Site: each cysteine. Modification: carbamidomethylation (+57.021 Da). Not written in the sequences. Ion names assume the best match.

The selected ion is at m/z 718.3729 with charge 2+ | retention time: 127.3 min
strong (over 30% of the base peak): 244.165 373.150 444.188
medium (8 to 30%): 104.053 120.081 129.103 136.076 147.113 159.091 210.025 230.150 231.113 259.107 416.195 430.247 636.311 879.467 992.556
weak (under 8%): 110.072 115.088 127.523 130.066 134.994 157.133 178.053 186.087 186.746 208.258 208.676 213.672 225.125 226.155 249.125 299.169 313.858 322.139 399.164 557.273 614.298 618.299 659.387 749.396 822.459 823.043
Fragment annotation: 147.113 [y1 +K], 244.165 [y2 +P], 430.247 [y3 +W], 659.387 [y5 +TK], 822.459 [y6 +Y], 879.467 [y7 +G], 992.556 [y8 +L], 259.107 [b2 +[-17.0265]-QF], 373.150 [b3 +N], 444.188 [b4 +A], 557.273 [b5 +L], 614.298 [b6 +G], 129.103 [y1-H2O], 226.155 [y2-H2O], 636.311 [b11-H2O^2+], 231.113 [a2], 416.195 [a4], 186.087 [int(NA)], 230.150 [int(TK)], 299.169 [int(NAL)], 322.139 [int(GYT)], 120.081 [imm. F], 136.076 [imm. Y], 159.091 [imm. W]
Sequences that fit:
- [-17.0265]-QFNALGYTKWPK (confident, 99%)
PTMs: cyclisation to pyroglutamate on the N-terminus
Monoisotopic mass: 1434.7296 Da
Share of listed intensity explained: 79%
Bonds covered: 9 of 11
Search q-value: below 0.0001
Protein match: Mitochondrial RNA binding complex 1 subunit (LtaPh_2119400, A0A640KLW5)
Protein's organism: Leishmania tarentolae
Precursor neutral mass: 1434.731 Da

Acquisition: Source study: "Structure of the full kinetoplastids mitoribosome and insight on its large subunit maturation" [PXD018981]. Species in the dataset: Leishmania tarentolae and Trypanosoma cruzi cruzi. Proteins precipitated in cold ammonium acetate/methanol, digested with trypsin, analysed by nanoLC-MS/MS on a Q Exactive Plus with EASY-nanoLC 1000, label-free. Proteins were subjected to digestion with trypsin.